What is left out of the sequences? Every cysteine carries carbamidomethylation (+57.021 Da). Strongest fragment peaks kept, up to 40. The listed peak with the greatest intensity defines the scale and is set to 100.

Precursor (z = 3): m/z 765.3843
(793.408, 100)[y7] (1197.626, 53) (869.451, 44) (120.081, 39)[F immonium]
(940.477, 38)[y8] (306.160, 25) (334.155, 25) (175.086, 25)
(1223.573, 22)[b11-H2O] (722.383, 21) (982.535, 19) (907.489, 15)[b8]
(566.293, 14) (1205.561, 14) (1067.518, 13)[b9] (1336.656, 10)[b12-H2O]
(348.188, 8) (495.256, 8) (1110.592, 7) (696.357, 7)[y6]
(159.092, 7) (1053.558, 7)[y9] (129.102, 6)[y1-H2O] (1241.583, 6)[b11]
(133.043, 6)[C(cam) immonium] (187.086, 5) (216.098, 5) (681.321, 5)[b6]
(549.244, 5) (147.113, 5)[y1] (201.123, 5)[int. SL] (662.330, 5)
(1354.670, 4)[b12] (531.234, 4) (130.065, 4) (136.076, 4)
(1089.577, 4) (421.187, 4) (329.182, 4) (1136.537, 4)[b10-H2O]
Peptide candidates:
1) SDIVEHILCSSLFPSEFSVK | 90%
Modified residues: only the fixed ones; Formula: C103H160N24O33S; Monoisotopic mass: 2293.1300 Da; Precursor error: +0.5 ppm; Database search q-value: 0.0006; Residues whose order the peaks leave open: S1-H6, S15-V19

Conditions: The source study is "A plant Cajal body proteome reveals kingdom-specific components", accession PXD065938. organism=Nicotiana benthamiana. Experimental condition: material: leaf nuclear fractions and isolated Cajal bodies; extract: fluorescence-activated sorted nuclei and particles, crosslink reversed; method: label-free, Orbitrap Exploris 480, top20 HCD; pooled peak list. For digestion, trypsin was used. Peaks come from MaxQuant's processed lists, in which most multiply charged fragments are given as 1+.